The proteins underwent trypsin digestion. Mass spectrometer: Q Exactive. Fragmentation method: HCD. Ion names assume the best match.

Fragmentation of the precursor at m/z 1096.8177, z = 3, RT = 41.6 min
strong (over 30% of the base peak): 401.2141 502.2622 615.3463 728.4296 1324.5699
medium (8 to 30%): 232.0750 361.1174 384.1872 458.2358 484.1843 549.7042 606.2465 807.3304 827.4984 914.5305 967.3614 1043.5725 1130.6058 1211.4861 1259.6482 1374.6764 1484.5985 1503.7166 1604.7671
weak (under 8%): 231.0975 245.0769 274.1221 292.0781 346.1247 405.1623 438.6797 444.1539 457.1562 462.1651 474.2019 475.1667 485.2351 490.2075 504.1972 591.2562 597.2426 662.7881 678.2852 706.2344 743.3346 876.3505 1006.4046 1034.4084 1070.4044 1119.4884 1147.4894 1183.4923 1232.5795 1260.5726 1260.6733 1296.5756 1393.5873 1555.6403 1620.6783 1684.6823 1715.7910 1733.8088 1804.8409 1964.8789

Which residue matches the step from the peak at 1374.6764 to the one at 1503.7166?
Between the peaks lies a gap of 129.0402, matching glutamate (E), for which the residue mass is 129.0426.

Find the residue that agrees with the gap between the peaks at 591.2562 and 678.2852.
The match is serine (S): gap 87.0290, residue mass 87.0320.

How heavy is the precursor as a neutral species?
3287.431 Da, i.e. (m/z − 1.00728) × 3.

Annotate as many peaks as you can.
- 401.2141: y3
- 502.2622: y4
- 615.3463: y5
- 728.4296: y6
- 827.4984: y7
- 914.5305: y8
- 1043.5725: y9
- 1130.6058: y10
- 1259.6482: y11
- 1374.6764: y12
- 1503.7166: y13
- 1604.7671: y14
- 1733.8088: y15
- 1804.8409: y16
- 1964.8789: y17
- 490.2075: b4
- 591.2562: b5
- 678.2852: b6
- 807.3304: b7
- 967.3614: b8
- 484.1843: b8^2+
- 549.7042: b9^2+
- 1211.4861: b10
- 606.2465: b10^2+
- 1324.5699: b11
- 662.7881: b11^2+
- 1484.5985: b12
- 1555.6403: b13
- 1684.6823: b14
- 384.1872: y3-NH3
- 485.2351: y4-NH3
- 1715.7910: y15-H2O
- 743.3346: b7-CH4SO
- 1034.4084: b9-CH4SO
- 1147.4894: b10-CH4SO
- 597.2426: b10-H2O^2+
- 1260.5726: b11-CH4SO
- 1620.6783: b14-CH4SO
- 1006.4046: b17-H2O^2+
- 1183.4923: a10
- 1296.5756: a11
- 231.0975: int ET
- 232.0750: int C[Carbamidomethyl]A
- 245.0769: int ED
- 274.1221: int LC[Carbamidomethyl]
- 292.0781: int C[Carbamidomethyl]M
- 346.1247: int TED
- 361.1174: int C[Carbamidomethyl]AE
- 405.1623: int C[Carbamidomethyl]ML
- 462.1651: int C[Carbamidomethyl]AET
- 474.2019: int LC[Carbamidomethyl]AE
- 475.1667: int ETED

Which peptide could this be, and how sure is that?
M[Oxidation]RGETSEC[Carbamidomethyl]MLLC[Carbamidomethyl]AETEDESESVLLTPER 99%

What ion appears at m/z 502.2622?
Ion y4 is the peak at m/z 502.2622: the last 4 residues (TPER), charge 1+.

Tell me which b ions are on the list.
b4, b5, b6, b7, b8, b9, b10, b11, b12, b13 and b14.

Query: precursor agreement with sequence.
Computed m/z 1096.8173, giving +0.3 ppm error.

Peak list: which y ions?
y3, y4, y5, y6, y7, y8, y9, y10, y11, y12, y13, y14, y15, y16 and y17.